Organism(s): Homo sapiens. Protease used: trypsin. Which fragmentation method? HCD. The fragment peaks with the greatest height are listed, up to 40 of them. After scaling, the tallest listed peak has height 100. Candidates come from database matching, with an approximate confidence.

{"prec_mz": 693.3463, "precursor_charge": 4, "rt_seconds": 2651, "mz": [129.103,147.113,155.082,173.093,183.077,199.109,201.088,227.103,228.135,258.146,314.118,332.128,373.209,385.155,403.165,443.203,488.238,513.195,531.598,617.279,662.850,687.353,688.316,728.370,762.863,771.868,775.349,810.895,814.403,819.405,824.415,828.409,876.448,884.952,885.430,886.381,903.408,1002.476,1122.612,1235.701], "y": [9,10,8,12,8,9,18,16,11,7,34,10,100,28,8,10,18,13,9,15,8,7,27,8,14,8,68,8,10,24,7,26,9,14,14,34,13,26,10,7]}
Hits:
#1 EAMAMGKLHKEMGQLIVQSAEDPEK: 0.99
Modified residues: none
Formula: C117H196N32O39S3
Explained intensity: 85%
Cleavages seen: 13 of 24
Neutral mass: 2769.356 Da
Stretches of unproven order: E1-A2, M5-Q14, P23-E24
Peaks accounted for:
147.113 y1
373.209 y3
488.238 y4
617.279 y5
688.316 y6
775.349 y7
903.408 y8
1002.476 y9
201.088 b2
332.128 b3
403.165 b4
771.868 b14^2
828.409 b15^2
884.952 b16^2
129.103 y1-H2O
258.146 y2-H2O
886.381 y8-NH3
443.203 y8-H2O^2
183.077 b2-H2O
314.118 b3-H2O
385.155 b4-H2O
814.403 b8-H2O
762.863 b14-H2O^2
819.405 b15-H2O^2
173.093 a2
199.109 internal PE-CO
227.103 internal PE
228.135 internal VQ